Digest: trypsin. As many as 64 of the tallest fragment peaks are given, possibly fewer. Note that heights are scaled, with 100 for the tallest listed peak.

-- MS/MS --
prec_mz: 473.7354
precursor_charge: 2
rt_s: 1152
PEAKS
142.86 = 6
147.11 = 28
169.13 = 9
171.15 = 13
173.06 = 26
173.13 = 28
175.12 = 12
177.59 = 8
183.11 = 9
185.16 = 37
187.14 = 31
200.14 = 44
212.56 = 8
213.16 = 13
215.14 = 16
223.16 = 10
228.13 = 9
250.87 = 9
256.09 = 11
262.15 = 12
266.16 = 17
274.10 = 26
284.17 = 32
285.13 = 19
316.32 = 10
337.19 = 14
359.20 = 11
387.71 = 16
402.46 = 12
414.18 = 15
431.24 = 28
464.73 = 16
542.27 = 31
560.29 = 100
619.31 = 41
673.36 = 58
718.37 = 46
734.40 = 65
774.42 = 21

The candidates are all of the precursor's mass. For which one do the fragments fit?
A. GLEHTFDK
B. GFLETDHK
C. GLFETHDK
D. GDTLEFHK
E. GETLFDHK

Which one? D, GDTLEFHK. How many b and y ions match? 1 for A, 2 for B, 1 for C, 10 for D and 2 for E.

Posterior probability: 99%
Fragment ions:
| m/z | ion |
|---|---|
| 147.11 | y1 |
| 173.06 | b2 |
| 187.14 | int(TL-28) |
| 215.14 | int(TL) |
| 256.09 | b3-18 |
| 266.16 | y2-18 |
| 274.10 | b3 |
| 284.17 | y2 |
| 285.13 | int(FH) |
| 337.19 | y5^2 |
| 387.71 | y6^2 |
| 414.18 | int(EFH) |
| 431.24 | y3 |
| 464.73 | parent-18^2 |
| 542.27 | y4-18 |
| 560.29 | y4 |
| 673.36 | y5 |
| 774.42 | y6 |